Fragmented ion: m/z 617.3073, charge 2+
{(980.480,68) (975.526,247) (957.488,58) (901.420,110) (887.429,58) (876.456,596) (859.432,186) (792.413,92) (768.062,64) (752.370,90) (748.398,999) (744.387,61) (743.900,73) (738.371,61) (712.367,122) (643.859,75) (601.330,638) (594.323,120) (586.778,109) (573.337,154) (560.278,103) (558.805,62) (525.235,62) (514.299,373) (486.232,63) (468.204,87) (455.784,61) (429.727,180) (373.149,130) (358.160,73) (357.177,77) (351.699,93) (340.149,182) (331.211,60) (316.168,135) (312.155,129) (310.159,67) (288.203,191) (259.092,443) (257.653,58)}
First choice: EEVQFSPELR, probability 99%
Mods: none | Chemical formula: C54H84N14O19 | Error: -3.0 ppm | Matched intensity: 65% | Backbone bonds with an ion: 6 of 9 | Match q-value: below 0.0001 | Residues whose order the peaks leave open: P7-E8, L9-R10
Annotation: y2 at 288.203; y4 at 514.299; y5 at 601.330; y6 at 748.398; y7 at 876.456; y8 at 975.526; b2 at 259.092; b3 at 358.160; y7-NH3 at 859.432; y7-H2O^2+ at 429.727; b3-H2O at 340.149; b4-H2O at 468.204; internal-EVQ at 357.177

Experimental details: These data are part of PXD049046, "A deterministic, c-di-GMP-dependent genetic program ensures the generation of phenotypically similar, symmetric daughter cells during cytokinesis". The sample originates from Myxococcus xanthus. Recorded for this sample: material: cells; treatment: biotin 100 µM and cephalexin 35 µg/ml; time: 4 h; medium: 1% CTT liquid medium; extract: streptavidin enrichment of biotinylated proteins, on-bead tryptic digest. enzyme=trypsin. MS/MS on Orbitrap Exploris 480, fragmentation by HCD.